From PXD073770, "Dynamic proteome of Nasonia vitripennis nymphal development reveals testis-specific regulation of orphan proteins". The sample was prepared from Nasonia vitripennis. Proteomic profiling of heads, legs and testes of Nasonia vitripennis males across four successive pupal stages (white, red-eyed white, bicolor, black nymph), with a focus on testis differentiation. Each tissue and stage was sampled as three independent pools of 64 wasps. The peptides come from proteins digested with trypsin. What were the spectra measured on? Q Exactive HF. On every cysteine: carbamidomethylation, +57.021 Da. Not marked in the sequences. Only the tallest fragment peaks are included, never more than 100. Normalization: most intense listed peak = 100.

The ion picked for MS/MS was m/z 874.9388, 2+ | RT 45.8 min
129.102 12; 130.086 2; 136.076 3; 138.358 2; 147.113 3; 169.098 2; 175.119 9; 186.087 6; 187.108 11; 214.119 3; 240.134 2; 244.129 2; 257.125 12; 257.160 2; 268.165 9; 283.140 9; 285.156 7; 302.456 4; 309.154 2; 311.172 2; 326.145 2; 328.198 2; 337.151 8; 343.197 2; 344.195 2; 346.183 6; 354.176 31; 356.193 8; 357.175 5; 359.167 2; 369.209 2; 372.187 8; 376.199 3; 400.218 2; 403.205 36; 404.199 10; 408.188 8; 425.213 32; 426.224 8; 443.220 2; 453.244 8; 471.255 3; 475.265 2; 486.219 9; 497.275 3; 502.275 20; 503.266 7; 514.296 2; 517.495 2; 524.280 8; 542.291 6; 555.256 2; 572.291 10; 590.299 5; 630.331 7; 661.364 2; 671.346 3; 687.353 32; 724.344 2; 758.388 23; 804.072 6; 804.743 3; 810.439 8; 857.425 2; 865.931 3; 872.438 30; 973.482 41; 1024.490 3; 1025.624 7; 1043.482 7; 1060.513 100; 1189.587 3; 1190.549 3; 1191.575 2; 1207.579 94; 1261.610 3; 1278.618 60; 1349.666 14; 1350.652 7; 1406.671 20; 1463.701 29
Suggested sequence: VSVGGAAFSTNAGQVGGNR (confidence 0.99)
Mods: none; Matched intensity: 71%; Bond coverage: 16 of 18; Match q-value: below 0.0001; Measured neutral mass: 1747.863 Da
Ion assignments: [(1060.51, "y11"), (1207.58, "y12"), (1278.62, "y13"), (973.48, "y10"), (403.21, "y4"), (687.35, "y7"), (872.44, "y9"), (1463.70, "y16"), (758.39, "y8"), (502.28, "y5"), (1406.67, "y15"), (1349.67, "y14"), (257.13, "AGQ internal"), (187.11, "b2"), (268.17, "b3-18"), (175.12, "y1"), (356.19, "AGQV internal"), (524.28, "b7-18"), (453.24, "b6-18"), (1043.48, "y11-17"), (285.16, "GQV internal"), (630.33, "y6"), (346.18, "y3"), (542.29, "b7"), (186.09, "NA internal"), (1190.55, "y12-17"), (471.26, "b6"), (671.35, "b8-18"), (214.12, "VGG internal"), (865.93, "precursor-18(2+)"), (400.22, "b5"), (514.30, "a7"), (343.20, "b4"), (244.13, "SVG internal"), (169.10, "b2-18")]